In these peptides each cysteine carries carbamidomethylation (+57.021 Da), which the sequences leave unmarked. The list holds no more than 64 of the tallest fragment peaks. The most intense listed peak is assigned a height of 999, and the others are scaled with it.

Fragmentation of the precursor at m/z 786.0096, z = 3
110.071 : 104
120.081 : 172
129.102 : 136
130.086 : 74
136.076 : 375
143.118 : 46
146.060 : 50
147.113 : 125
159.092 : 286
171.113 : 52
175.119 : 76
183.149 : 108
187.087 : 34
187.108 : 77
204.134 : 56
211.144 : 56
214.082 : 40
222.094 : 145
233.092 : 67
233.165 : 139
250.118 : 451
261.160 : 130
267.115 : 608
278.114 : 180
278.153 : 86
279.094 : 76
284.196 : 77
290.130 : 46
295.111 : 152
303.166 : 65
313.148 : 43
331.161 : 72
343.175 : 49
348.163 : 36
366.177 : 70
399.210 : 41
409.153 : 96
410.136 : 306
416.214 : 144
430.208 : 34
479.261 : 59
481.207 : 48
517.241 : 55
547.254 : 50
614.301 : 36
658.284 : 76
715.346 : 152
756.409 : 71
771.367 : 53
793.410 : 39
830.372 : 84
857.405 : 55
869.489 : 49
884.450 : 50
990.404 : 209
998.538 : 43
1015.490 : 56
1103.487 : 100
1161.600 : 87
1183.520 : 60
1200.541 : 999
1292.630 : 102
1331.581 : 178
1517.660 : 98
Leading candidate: MYDVSSGVWMPLCDTNTHSR
Est. probability: 99%
Monoisotopic mass: 2355.0082 Da
Precursor error: -0.5 ppm
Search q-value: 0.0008
Neutral mass: 2355.007 Da
Order taken from the database: M1-Y2, V4-V8, N16-T17, H18-S19
Annotation: y10 (1200.541) | a2 (267.115) | immonium Y (136.076) | b3 (410.136) | immonium W (159.092) | y8 (990.404) | y11 (1331.581) | b2 (295.111) | y6 (715.346) | PL-CO internal (183.149) | immonium H (110.071) | y9 (1103.487) | y12 (1517.660) | y7 (830.372) | VS internal (187.108) | y1 (175.119) | VSSG internal (331.161) | y10-NH3 (1183.520) | PL internal (211.144) | GVW internal (343.175) | y3 (399.210) | y5 (614.301) | SGVW internal (430.208)

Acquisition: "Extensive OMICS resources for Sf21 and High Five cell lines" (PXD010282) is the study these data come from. The study's record names Spodoptera frugiperda and Trichoplusia ni. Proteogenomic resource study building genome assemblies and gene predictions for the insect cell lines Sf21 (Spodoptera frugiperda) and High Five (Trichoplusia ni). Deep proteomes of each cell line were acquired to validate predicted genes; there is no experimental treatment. Recorded for this sample: strain: Sf21; material: cells; extract: tryptic peptides, high pH reversed-phase prefractionated; method: MaxQuant Andromeda peak list, HCD FTMS. The protein sample was treated with trypsin for digestion. Multiply charged fragments may be listed at their singly charged m/z, since the data were charge-deconvoluted.